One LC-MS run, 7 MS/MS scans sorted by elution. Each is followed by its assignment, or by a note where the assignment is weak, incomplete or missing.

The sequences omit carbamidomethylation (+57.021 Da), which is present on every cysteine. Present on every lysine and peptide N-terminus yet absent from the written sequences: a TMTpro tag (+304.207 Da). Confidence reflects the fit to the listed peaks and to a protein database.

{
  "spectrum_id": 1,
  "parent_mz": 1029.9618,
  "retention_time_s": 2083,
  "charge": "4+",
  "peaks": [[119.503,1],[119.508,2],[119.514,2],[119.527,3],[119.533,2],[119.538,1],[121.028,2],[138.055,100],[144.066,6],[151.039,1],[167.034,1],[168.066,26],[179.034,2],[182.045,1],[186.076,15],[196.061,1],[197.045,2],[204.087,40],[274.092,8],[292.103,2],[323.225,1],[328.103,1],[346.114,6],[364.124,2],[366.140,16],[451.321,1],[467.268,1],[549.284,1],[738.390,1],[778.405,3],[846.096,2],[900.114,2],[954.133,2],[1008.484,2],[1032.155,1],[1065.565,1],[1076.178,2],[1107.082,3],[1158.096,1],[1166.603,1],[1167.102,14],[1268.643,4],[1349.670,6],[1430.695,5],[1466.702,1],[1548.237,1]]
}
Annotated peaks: no ion series assigned
Candidate peptides: unidentified

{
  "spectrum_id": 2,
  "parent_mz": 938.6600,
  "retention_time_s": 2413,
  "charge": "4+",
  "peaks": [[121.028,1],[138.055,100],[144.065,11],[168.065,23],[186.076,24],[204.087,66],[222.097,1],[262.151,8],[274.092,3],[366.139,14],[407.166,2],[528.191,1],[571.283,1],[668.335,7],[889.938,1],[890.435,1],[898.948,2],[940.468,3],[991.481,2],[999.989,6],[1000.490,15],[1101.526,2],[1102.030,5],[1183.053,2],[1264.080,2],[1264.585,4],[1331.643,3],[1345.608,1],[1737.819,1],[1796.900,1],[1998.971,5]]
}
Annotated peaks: no ion series assigned
Candidate peptides: unidentified

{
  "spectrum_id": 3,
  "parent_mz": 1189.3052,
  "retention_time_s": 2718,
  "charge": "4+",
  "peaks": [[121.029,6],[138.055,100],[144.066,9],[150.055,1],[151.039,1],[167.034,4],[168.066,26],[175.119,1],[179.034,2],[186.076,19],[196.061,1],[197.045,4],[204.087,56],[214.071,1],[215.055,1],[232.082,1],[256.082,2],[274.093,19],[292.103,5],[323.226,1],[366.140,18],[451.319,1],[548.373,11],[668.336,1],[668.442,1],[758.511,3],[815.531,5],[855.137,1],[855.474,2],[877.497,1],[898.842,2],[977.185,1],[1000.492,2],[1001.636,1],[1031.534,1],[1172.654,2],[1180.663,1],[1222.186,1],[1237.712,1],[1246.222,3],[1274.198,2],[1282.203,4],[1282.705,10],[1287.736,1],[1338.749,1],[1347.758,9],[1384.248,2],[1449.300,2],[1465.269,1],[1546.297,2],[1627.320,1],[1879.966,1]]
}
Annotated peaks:
  138.06 HexNAc fragment
  204.09 HexNAc
  168.07 HexNAc-2H2O
  274.09 NeuAc-H2O
  186.08 HexNAc-H2O
  366.14 HexHexNAc
  548.37 y2
  1347.76 Y1++
  144.07 HexNAc fragment
  815.53 y5
  292.10 NeuAc
  758.51 y4
  1246.22 Y0++
  1449.30 Y2++
  855.47 y13++
  898.84 Y1+++
  451.32 y1
  1001.64 y7
  668.44 b3
Candidate peptides:
1) LHINHNNLTESVGPLPK, glycosylated (about 2263 Da of glycan, composition uncertain) (90%)

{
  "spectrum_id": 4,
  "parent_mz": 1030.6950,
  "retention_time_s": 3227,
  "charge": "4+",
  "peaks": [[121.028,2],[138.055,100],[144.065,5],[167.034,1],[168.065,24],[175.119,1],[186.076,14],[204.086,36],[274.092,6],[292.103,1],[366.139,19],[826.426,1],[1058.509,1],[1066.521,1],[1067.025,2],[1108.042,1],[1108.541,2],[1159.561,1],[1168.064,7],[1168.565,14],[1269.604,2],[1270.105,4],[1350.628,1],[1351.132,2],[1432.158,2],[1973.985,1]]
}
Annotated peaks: no ion series assigned
Candidate peptides: no confident match

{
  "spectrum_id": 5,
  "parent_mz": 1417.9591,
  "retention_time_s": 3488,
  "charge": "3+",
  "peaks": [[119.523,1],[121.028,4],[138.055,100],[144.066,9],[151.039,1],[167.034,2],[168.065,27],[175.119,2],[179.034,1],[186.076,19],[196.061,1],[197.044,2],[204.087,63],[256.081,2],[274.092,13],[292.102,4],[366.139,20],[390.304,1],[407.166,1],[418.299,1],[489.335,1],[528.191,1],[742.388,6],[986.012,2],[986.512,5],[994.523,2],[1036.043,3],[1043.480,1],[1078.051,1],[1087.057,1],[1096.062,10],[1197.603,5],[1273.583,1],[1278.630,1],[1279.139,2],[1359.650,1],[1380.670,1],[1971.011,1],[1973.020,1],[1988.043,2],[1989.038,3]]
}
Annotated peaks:
  138.06 HexNAc fragment
  204.09 HexNAc
  168.07 HexNAc-2H2O
  366.14 HexHexNAc
  186.08 HexNAc-H2O
  1096.06 Y1++
  144.07 HexNAc fragment
  742.39 y5
  1197.60 Y2++
  1989.04 Y0 isotope
  994.52 Y0++
  1279.14 Y3++ isotope
  1988.04 Y0
  175.12 y1
  418.30 b1
  528.19 Hex2HexNAc
  1043.48 y8
  1359.65 Y4++
  390.30 a1
  489.34 b2
  1278.63 Y3++
Candidate peptides:
1) LANLTQGEDQYYLR with an N-glycan of about 2264 Da, composition not settled (90%)

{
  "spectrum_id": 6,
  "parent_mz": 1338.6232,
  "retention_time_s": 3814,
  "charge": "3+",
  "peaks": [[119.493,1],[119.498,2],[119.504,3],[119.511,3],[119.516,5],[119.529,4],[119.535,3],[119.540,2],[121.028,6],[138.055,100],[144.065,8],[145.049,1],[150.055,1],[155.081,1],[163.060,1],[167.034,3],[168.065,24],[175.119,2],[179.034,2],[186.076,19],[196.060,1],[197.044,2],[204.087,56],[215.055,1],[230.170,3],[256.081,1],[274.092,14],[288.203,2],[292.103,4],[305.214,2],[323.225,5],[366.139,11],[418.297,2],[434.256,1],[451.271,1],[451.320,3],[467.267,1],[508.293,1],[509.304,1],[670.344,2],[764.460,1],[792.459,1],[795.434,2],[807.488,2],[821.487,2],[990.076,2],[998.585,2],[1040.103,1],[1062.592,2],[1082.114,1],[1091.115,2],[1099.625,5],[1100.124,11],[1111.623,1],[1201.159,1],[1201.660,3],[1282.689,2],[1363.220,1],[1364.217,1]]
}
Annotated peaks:
  138.06 HexNAc fragment
  204.09 HexNAc
  168.07 HexNAc-2H2O
  186.08 HexNAc-H2O
  274.09 NeuAc-H2O
  366.14 HexHexNAc
  1100.12 Y1++ isotope
  144.07 HexNAc fragment
  1099.63 Y1++
  292.10 NeuAc
  451.32 y1
  1201.66 Y2++ isotope
  305.21 tag ion
  807.49 y4
  434.26 b1
  1363.22 Y4++
  1201.16 Y2++
Candidate peptides:
1) EVNDTLLVNELK, glycosylated (about 2019 Da of glycan, composition uncertain) (90%)

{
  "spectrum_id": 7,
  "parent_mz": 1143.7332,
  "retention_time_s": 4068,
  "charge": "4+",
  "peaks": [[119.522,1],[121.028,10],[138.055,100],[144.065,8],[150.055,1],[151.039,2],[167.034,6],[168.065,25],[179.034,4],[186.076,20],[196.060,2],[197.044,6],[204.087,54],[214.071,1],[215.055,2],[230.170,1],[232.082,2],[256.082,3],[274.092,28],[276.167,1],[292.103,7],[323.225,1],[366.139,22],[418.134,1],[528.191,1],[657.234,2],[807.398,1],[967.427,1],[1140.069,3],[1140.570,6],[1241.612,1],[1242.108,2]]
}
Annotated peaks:
  138.06 HexNAc fragment
  204.09 HexNAc
  274.09 NeuAc-H2O
  168.07 HexNAc-2H2O
  366.14 HexHexNAc
  186.08 HexNAc-H2O
  144.07 HexNAc fragment
  292.10 NeuAc
  1140.57 Y1++ isotope
  1140.07 Y1++
  1242.11 Y2++ isotope
  657.23 HexHexNAcNeuAc
  1241.61 Y2++
  276.17 y2
  807.40 b4
  528.19 Hex2HexNAc
  967.43 b5
Candidate peptides:
1) VCQDCPLLAPLN(+2495.87)DTR (90%)
Elemental formula: C176[13C]7H300N30[15N]2O97S2
Calculated mass: 4570.9143 Da
Error: -2.3 ppm
Matched intensity: 86%
Protein match: Alpha-2-HS-glycoprotein (AHSG, P02765)

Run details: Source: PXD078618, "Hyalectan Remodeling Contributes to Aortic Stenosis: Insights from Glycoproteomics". Material from Homo sapiens was analysed. Recorded for this sample: material: aortic valve leaflet; extract: guanidine HCl extract, glycopeptide enriched (HILIC-Z); multiplexed groups: control valve, noncalcified and calcified regions of diseased valve, pooled reference. The peptides result from digestion with trypsin. Instrument used: Orbitrap Ascend. Fragmentation used: HCD.